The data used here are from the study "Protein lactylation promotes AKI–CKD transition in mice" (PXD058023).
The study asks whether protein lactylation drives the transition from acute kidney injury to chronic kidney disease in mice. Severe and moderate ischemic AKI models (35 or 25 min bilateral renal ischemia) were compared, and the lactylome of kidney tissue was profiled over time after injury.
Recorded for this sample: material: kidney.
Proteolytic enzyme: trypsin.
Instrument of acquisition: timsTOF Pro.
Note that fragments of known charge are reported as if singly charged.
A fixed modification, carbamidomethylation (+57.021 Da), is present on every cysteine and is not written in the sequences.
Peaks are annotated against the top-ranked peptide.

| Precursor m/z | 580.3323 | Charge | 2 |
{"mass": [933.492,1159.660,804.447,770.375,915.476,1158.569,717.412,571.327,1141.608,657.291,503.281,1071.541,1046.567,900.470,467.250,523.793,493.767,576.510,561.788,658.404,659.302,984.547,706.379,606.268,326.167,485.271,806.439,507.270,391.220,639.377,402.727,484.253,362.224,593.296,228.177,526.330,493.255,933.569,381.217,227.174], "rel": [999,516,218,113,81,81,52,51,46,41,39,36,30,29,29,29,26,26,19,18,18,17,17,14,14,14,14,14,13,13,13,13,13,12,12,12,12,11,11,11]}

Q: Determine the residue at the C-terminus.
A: Residue: lysine (K).

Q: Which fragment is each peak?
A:
503.28: y_4
717.41: y_5
804.45: y_6
402.73: y_6^2
933.49: y_7
467.25: y_7^2
1046.57: y_8
523.79: y_8^2
227.17: b_2
900.47: b_7
507.27: b_8^2
485.27: y_4-H2O
915.48: y_7-H2O
639.38: b_5-H2O
571.33: precursor-H2O^2
1159.66: precursor

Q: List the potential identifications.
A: LIESK[+86.0368]ENLK
Match confidence: 90%